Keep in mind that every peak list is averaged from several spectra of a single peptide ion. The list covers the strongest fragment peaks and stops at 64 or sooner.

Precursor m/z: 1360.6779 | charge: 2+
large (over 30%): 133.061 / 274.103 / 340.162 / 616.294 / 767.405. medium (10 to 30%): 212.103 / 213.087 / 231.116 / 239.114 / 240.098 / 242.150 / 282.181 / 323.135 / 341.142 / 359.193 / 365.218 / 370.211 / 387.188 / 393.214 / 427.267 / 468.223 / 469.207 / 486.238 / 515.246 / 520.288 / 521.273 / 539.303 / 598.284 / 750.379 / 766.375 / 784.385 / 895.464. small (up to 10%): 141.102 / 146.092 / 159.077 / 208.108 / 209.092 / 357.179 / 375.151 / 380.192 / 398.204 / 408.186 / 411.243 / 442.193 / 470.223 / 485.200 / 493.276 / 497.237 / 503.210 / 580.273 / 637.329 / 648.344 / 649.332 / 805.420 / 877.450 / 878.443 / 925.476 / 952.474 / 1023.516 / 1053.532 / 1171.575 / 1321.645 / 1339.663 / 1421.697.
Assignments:
- y1 +N, 133.06
- y7, 767.41
- y8 +Q, 895.46
- b2 +SA, 159.08
- b3 +D, 274.10
- b4 +I, 387.19
- b5 +Q, 515.25
- b6 +T, 616.29
- b8 +PA, 784.39
- b10 +PA, 952.47
- b11 +A, 1023.52
- y2-H2O, 212.10
- y2-NH3, 213.09
- y3-H2O, 340.16
- y3-NH3, 341.14
- y4-H2O, 468.22
- y4-NH3, 469.21
- y7-NH3, 750.38
- y8-NH3, 878.44
- b5-H2O, 497.24
- b6-H2O, 598.28
- b8-H2O, 766.38
- b15-NH3, 1421.70
- a4, 359.19
- internal IQ, 242.15
- internal PAI, 282.18
- internal DIQ, 357.18
- internal IQQ, 370.21
- internal QTPA, 398.20
Peptide candidates:
#1 SADIQTPAPAANTSISATQQPAIQQPN: fairly high, 90%
Calculated mass: 2719.3413 Da; Source protein: Uncharacterized lipoprotein YbaY (ybaY, P77717); Residues: 23-49; Protein's organism: Escherichia coli; Residues the ladder does not order: S1-A2, P7-A8, P9-A10, N12-Q19, P21-P26

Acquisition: Sample origin: Escherichia coli. Dissociation method: HCD.